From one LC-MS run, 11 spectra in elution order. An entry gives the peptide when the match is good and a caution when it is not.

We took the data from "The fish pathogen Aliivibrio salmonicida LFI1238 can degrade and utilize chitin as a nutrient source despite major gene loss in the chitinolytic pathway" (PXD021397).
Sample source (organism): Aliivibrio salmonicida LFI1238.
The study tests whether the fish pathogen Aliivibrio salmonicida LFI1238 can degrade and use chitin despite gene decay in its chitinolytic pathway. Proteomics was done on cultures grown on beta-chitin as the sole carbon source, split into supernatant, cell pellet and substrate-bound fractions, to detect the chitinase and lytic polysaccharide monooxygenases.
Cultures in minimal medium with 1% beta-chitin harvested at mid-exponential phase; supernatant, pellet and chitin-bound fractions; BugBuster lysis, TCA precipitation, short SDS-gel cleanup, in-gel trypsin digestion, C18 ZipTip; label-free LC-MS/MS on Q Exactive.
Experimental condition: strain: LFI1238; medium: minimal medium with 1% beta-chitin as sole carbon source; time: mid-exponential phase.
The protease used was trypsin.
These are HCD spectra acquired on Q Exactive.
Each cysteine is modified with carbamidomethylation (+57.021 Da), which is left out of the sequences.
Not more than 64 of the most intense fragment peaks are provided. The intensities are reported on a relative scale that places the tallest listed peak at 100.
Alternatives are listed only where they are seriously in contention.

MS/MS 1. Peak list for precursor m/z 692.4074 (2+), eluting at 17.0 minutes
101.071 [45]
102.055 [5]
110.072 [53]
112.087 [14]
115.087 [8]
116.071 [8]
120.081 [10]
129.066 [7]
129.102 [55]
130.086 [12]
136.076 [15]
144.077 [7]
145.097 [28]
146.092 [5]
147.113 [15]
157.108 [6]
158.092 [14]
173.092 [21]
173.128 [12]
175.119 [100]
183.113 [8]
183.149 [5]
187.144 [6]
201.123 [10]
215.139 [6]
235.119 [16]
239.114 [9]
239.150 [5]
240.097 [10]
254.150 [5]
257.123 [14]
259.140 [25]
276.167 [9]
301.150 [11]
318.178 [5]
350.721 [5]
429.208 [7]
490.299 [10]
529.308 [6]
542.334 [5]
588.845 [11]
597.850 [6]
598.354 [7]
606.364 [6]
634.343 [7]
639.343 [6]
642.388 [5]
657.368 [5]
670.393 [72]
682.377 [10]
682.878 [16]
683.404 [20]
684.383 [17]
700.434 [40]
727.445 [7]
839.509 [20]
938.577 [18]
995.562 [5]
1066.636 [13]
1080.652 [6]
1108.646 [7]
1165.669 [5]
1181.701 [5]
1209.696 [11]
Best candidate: TAQQVRPITITR (firm, 99%)
Peaks accounted for: 101.07 -> imm Q, 112.09 -> imm R-17, 145.10 -> a2, 157.11 -> y1-18, 158.09 -> y1-17, 173.09 -> b2, 175.12 -> y1, 187.14 -> int. IT-28, 215.14 -> int. IT, 257.12 -> int. QQ, 259.14 -> y2-17, 276.17 -> y2, 301.15 -> b3, 350.72 -> y6^2, 429.21 -> b4, 490.30 -> y4, 542.33 -> y9^2, 597.85 -> y10-17^2, 598.35 -> y10-17^2 13C, 606.36 -> y10^2, 683.40 -> parent-18^2, 684.38 -> b6, 700.43 -> y6, 839.51 -> y7-17, 938.58 -> y8-17, 995.56 -> b9, 1066.64 -> y9-17, 1080.65 -> a10, 1108.65 -> b10, 1181.70 -> a11, 1209.70 -> b11

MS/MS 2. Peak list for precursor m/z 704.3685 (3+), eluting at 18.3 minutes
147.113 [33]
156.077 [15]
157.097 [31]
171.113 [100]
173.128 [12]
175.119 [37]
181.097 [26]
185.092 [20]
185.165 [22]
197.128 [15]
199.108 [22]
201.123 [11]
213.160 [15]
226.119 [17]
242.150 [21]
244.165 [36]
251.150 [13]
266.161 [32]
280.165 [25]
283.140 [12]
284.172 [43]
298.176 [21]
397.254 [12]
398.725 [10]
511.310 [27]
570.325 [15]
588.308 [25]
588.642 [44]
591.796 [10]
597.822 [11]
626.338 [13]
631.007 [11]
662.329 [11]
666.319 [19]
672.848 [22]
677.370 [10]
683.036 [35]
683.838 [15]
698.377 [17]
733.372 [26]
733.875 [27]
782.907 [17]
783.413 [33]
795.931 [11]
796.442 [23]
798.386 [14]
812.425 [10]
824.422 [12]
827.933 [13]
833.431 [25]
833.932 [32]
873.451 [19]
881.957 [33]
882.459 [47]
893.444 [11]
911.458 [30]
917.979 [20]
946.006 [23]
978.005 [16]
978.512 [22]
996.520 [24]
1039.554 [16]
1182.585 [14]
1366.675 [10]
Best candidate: GVGDKLNQM[Oxidation]LKEQQELHK (firm, 99%)
Peaks accounted for: 147.11 -> y1, 157.10 -> b2, 266.16 -> y2-18, 284.17 -> y2, 397.25 -> y3, 570.33 -> b6, 683.04 -> parent-64^3, 795.93 -> y13-64^2, 812.43 -> b8, 827.93 -> y13^2, 893.44 -> y7-18, 911.46 -> y7, 946.01 -> y16-64^2, 978.01 -> y16^2, 978.51 -> y16^2 13C, 1039.55 -> y8

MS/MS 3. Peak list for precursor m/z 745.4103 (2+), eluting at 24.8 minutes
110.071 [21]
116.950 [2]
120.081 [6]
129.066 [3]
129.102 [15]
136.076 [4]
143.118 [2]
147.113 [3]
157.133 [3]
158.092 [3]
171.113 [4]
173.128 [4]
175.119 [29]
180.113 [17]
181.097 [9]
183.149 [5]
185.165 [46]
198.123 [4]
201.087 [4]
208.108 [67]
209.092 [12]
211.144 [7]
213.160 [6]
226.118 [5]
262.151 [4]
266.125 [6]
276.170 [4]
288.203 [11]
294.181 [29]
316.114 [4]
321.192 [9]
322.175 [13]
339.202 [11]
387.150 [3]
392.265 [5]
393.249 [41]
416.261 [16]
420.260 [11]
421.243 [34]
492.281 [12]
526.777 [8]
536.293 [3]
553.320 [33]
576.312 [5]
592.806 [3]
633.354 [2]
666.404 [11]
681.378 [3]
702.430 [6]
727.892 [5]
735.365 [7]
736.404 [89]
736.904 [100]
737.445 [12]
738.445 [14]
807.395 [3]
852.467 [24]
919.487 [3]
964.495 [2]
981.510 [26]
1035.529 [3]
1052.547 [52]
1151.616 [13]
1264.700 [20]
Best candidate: QPLVAEDAIHQIR (firm, 99%)
Peaks accounted for: 110.07 -> imm H, 143.12 -> int. VA-28, 158.09 -> y1-17, 171.11 -> int. VA, 175.12 -> y1, 183.15 -> int. PL-28, 185.17 -> int. LV-28, 198.12 -> a2, 201.09 -> int. AE, 208.11 -> b2-18, 209.09 -> b2-17, 211.14 -> int. PL, 213.16 -> int. LV, 226.12 -> b2, 266.13 -> int. HQ, 288.20 -> y2, 316.11 -> int. AED, 321.19 -> b3-18, 322.18 -> b3-17, 339.20 -> b3, 387.15 -> int. AEDA, 416.26 -> y3, 420.26 -> b4-18, 421.24 -> b4-17, 492.28 -> b5-17, 526.78 -> y9^2, 536.29 -> y4-17, 553.32 -> y4, 576.31 -> y10^2, 592.81 -> b11-18^2, 666.40 -> y5, 681.38 -> y12^2, 735.37 -> b7-18, 736.40 -> parent-18^2, 736.90 -> parent-18^2 13C, 737.45 -> y6, 807.40 -> b8-17, 852.47 -> y7, 919.49 -> b9-18, 981.51 -> y8, 1035.53 -> y9-17, 1052.55 -> y9, 1151.62 -> y10, 1264.70 -> y11

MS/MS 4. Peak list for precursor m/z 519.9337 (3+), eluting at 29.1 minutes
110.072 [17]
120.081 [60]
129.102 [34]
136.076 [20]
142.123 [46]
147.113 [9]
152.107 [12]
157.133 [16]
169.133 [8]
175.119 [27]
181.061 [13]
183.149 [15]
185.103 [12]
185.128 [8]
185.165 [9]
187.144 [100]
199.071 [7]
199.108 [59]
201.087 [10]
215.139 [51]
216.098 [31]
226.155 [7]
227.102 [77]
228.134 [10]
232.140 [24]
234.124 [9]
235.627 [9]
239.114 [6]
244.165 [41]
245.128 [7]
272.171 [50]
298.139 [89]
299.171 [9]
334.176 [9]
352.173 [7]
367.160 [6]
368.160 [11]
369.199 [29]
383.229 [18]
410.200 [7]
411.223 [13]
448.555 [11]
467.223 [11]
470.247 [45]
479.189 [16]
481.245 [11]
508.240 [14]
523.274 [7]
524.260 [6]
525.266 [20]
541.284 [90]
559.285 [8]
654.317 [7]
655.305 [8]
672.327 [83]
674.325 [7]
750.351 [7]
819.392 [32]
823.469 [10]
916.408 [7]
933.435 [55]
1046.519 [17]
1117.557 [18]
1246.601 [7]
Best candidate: ITPEAINFMATHGR (firm, 99%)
Peaks accounted for: 110.07 -> imm H, 120.08 -> imm F, 157.13 -> int. AI-28, 175.12 -> y1, 185.10 -> y3^2, 185.13 -> int. AI, 187.14 -> a2, 199.11 -> int. TP, 201.09 -> int. EA, 215.14 -> b2, 227.10 -> int. PE, 228.13 -> int. IN, 232.14 -> y2, 235.63 -> y4^2, 239.11 -> int. TH, 298.14 -> int. PEA, 299.17 -> int. AIN, 352.17 -> y3-17, 369.20 -> y3, 410.20 -> y7^2, 411.22 -> int. PEAI, 448.56 -> y12^3, 467.22 -> y8^2, 470.25 -> y4, 523.27 -> y5-18, 524.26 -> y5-17, 525.27 -> int. PEAIN, 541.28 -> y5, 559.29 -> y10^2, 654.32 -> y6-18, 672.33 -> y6, 819.39 -> y7, 916.41 -> y8-17, 933.44 -> y8, 1046.52 -> y9, 1117.56 -> y10, 1246.60 -> y11

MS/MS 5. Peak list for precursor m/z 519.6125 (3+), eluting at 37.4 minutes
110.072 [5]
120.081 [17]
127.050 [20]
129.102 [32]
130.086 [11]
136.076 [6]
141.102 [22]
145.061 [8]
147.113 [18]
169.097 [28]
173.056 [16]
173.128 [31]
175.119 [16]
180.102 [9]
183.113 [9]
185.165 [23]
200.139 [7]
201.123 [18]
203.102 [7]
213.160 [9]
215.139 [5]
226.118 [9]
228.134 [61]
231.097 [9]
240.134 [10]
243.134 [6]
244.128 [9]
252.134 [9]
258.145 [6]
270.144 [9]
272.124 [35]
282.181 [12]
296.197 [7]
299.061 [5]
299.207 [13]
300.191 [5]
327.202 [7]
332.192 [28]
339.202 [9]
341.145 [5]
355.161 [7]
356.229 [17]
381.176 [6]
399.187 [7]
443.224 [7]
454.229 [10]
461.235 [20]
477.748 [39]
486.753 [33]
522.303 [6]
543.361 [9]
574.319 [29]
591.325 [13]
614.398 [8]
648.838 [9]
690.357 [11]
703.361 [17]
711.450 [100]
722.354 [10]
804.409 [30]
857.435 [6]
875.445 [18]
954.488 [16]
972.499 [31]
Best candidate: GDVISLPATELEGQK (firm, 99%)
Peaks accounted for: 129.10 -> y1-18, 130.09 -> y1-17, 145.06 -> a2, 147.11 -> y1, 173.06 -> b2, 244.13 -> a3, 252.13 -> int. PAT-18, 258.15 -> y2-17, 270.14 -> int. PAT, 272.12 -> b3, 282.18 -> int. LPA, 300.19 -> int. VIS, 332.19 -> y3, 399.19 -> int. PATE, 443.22 -> y4-18, 454.23 -> b5-18, 461.24 -> y4, 477.75 -> y9-18^2, 486.75 -> y9^2, 574.32 -> y5, 703.36 -> y6, 804.41 -> y7, 857.44 -> y8-18, 875.45 -> y8, 954.49 -> y9-18, 972.50 -> y9
Probable co-eluting peptide: GGLVPAAILAR (2+), giving 175.12 -> y1, 228.13 -> b3, 327.20 -> b4, 543.36 -> y5, 614.40 -> y6, 711.45 -> y7

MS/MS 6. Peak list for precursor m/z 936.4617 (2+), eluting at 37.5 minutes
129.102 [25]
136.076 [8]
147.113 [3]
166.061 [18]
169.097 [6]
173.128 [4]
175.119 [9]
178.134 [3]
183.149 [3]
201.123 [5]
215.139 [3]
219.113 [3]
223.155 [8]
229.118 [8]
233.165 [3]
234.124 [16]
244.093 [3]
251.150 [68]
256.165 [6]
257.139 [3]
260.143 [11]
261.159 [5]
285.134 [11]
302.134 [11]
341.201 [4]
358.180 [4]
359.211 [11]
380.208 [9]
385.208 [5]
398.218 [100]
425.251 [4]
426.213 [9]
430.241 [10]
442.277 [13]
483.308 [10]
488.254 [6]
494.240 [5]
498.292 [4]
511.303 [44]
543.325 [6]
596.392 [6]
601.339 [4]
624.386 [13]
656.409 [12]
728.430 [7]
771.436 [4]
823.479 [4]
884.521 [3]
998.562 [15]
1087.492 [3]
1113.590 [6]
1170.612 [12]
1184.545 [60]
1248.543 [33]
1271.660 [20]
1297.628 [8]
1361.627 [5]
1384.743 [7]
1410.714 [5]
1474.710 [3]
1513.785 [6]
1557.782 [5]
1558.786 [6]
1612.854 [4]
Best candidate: IHFIIPGGAGGGWDM[Oxidation]TAR (good, 90%)
Peaks accounted for: 175.12 -> y1, 223.16 -> a2, 233.17 -> int. FI-28, 251.15 -> b2, 257.14 -> int. HF-28, 261.16 -> int. FI, 285.13 -> int. HF, 380.21 -> b3-18, 398.22 -> b3, 430.24 -> y4-64, 483.31 -> a4, 494.24 -> y4, 511.30 -> b4, 596.39 -> a5, 624.39 -> b5, 1087.49 -> y12-64, 1184.55 -> y13-64, 1248.54 -> y13, 1297.63 -> y14-64, 1361.63 -> y14, 1410.71 -> y15-64, 1474.71 -> y15, 1557.78 -> y16-64, 1558.79 -> y16-64 13C

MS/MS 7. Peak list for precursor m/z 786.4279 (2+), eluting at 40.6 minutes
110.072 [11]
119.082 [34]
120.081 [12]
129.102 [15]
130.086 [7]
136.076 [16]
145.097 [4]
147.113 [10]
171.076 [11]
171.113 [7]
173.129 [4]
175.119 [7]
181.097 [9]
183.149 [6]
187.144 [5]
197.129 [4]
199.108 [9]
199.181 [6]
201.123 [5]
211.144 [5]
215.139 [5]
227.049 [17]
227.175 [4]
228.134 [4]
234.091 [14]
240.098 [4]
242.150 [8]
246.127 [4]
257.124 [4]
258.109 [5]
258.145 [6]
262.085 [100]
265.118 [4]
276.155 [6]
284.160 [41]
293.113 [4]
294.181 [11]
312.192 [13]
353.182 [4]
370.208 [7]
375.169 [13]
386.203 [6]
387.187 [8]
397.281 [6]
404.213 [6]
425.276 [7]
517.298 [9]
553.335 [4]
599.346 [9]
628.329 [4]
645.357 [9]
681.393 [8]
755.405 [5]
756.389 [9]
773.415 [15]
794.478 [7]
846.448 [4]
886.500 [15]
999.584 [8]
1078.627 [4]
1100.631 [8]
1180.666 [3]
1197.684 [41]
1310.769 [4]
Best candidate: TCLPTLIQQIQEK (firm, 99%)
Peaks accounted for: 129.10 -> y1-18, 130.09 -> y1-17, 147.11 -> y1, 171.11 -> int. PT-28, 181.10 -> int. PT-18, 183.15 -> int. LP-28, 187.14 -> int. TL-28, 197.13 -> int. TL-18, 199.11 -> int. PT, 199.18 -> int. LI-28, 211.14 -> int. LP, 215.14 -> int. TL, 227.18 -> int. LI, 234.09 -> a2, 240.10 -> int. QE-18, 242.15 -> int. IQ, 257.12 -> int. QQ, 258.11 -> int. QE, 258.15 -> y2-18, 262.09 -> b2, 276.16 -> y2, 294.18 -> int. LPT-18, 312.19 -> int. LPT, 370.21 -> int. IQQ, 375.17 -> b3, 386.20 -> y3-18, 387.19 -> y3-17, 404.21 -> y3, 425.28 -> int. LPTL, 517.30 -> y4, 553.34 -> int. PTLIQ, 599.35 -> y10^2, 628.33 -> y5-17, 645.36 -> y5, 681.39 -> int. PTLIQQ, 755.41 -> y6-18, 756.39 -> y6-17, 773.42 -> y6, 886.50 -> y7, 999.58 -> y8, 1100.63 -> y9, 1180.67 -> y10-17, 1197.68 -> y10, 1310.77 -> y11

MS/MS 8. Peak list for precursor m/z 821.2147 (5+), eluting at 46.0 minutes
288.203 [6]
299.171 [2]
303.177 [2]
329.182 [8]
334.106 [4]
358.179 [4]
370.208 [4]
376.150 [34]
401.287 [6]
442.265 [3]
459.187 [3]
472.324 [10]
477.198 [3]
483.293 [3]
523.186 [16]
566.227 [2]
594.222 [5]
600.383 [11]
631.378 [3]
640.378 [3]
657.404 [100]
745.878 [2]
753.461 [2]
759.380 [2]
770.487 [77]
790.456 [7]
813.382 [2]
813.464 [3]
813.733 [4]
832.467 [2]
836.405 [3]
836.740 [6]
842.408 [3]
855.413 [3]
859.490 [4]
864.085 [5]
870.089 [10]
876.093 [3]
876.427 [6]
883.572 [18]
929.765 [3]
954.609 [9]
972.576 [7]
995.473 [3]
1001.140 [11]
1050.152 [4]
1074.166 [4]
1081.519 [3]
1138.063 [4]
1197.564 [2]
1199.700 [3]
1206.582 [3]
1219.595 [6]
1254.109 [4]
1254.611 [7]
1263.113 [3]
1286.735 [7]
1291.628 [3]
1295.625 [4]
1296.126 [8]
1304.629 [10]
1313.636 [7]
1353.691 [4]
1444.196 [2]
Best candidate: TLNLQNTHFANVHGLDRDDLYSTPYDM[Oxidation]ALIGQALIR (firm, 99%)
Peaks accounted for: 288.20 -> y2, 299.17 -> int. IGQ, 329.18 -> b3, 334.11 -> int. DM[Oxidation]A, 370.21 -> int. IGQA, 376.15 -> int. PYD, 401.29 -> y3, 442.27 -> b4, 472.32 -> y4, 477.20 -> int. TPYD, 523.19 -> int. PYDM[Oxidation], 594.22 -> int. PYDM[Oxidation]A, 600.38 -> y5, 640.38 -> y6-17, 657.40 -> y6, 745.88 -> b13^2, 753.46 -> y7-17, 770.49 -> y7, 842.41 -> b22^3, 876.09 -> b23^3, 876.43 -> b23^3 13C, 883.57 -> y8, 954.61 -> y9, 1001.14 -> b26^3, 1050.15 -> b27^3, 1081.52 -> b19^2, 1138.06 -> b20^2, 1219.60 -> b21^2, 1254.11 -> b22-18^2, 1254.61 -> b11, 1263.11 -> b22^2, 1304.63 -> b23-18^2, 1313.64 -> b23^2, 1353.69 -> b12

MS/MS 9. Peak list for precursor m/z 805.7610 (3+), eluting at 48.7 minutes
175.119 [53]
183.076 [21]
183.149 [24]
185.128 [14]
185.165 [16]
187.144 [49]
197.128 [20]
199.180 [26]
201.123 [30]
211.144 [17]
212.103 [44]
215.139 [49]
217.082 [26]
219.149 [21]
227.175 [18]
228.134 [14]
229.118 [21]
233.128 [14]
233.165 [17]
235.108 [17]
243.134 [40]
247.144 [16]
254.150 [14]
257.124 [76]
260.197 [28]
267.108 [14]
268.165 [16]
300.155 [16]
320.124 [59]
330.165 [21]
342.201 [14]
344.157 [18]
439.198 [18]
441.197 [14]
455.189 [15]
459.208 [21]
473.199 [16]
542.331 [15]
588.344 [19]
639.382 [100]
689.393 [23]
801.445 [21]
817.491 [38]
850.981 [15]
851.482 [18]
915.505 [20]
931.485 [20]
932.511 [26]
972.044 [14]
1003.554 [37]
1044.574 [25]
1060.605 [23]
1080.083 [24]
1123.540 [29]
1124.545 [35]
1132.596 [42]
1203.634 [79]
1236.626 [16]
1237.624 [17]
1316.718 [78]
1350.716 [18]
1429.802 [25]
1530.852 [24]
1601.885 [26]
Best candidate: TLFVTTLKEQGVDANFSFIER (tentative, 60%); none of these (tentative, 40%)
Peaks accounted for: 175.12 -> y1, 187.14 -> a2, 197.13 -> b2-18, 215.14 -> b2

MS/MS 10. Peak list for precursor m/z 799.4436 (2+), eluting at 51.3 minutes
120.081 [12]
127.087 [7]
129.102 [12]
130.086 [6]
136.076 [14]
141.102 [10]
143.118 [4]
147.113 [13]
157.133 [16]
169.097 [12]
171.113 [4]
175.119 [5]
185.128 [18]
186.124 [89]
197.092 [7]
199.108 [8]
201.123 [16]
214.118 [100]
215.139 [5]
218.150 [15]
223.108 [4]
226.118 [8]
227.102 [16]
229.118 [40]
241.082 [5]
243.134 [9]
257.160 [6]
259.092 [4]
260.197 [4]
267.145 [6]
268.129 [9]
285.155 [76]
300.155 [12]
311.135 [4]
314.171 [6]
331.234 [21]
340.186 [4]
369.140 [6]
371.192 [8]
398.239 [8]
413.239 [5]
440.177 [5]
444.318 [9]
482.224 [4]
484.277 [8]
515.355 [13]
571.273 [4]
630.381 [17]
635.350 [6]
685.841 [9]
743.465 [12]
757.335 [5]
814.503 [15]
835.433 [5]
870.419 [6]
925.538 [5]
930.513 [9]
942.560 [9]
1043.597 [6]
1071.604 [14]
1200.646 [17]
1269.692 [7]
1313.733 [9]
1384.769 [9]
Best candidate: NVALEEQAIDAILAK (firm, 99%)
Peaks accounted for: 129.10 -> y1-18, 130.09 -> y1-17, 143.12 -> int. VA-28, 147.11 -> y1, 157.13 -> int. AL-28, 171.11 -> int. VA, 185.13 -> int. AL, 186.12 -> a2, 197.09 -> b2-17, 201.12 -> y2-17, 214.12 -> b2, 215.14 -> int. LE-28, 218.15 -> y2, 229.12 -> int. ID, 241.08 -> int. EE-18, 243.13 -> int. LE, 257.16 -> a3, 259.09 -> int. EE, 267.15 -> b3-18, 268.13 -> b3-17, 285.16 -> b3, 300.16 -> int. AID, 314.17 -> int. ALE, 331.23 -> y3, 371.19 -> int. AIDA, 398.24 -> b4, 413.24 -> int. VALE, 444.32 -> y4, 515.36 -> y5, 630.38 -> y6, 743.47 -> y7, 814.50 -> y8, 925.54 -> y9-17, 942.56 -> y9, 1071.60 -> y10, 1200.65 -> y11, 1313.73 -> y12, 1384.77 -> y13

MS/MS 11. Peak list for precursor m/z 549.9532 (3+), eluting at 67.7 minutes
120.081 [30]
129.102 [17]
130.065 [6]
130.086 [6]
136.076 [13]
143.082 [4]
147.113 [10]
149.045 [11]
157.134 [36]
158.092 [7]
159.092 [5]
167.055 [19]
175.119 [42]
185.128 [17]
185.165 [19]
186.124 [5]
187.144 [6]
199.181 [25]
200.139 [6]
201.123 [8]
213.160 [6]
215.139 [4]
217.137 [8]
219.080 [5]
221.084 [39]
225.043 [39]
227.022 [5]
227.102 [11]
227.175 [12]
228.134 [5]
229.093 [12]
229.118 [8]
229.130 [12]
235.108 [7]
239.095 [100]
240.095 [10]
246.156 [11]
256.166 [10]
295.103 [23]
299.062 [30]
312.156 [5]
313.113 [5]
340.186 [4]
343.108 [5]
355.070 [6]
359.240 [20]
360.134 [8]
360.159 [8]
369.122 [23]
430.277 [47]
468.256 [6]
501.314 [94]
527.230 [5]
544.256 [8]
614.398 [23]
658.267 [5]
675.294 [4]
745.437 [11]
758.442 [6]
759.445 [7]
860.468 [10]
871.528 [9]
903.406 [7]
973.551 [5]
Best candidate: AINNMMLDMLAAIAR (firm, 99%)
Peaks accounted for: 157.13 -> a2, 158.09 -> y1-17, 175.12 -> y1, 185.13 -> b2, 229.13 -> y2-17, 246.16 -> y2, 256.17 -> int. LAA, 359.24 -> y3, 360.13 -> int. NNM, 360.16 -> int. MLD, 430.28 -> y4, 501.31 -> y5, 527.23 -> b5-17, 544.26 -> b5, 614.40 -> y6, 658.27 -> b6-17, 675.29 -> b6, 745.44 -> y7, 860.47 -> y8, 903.41 -> b8, 973.55 -> y9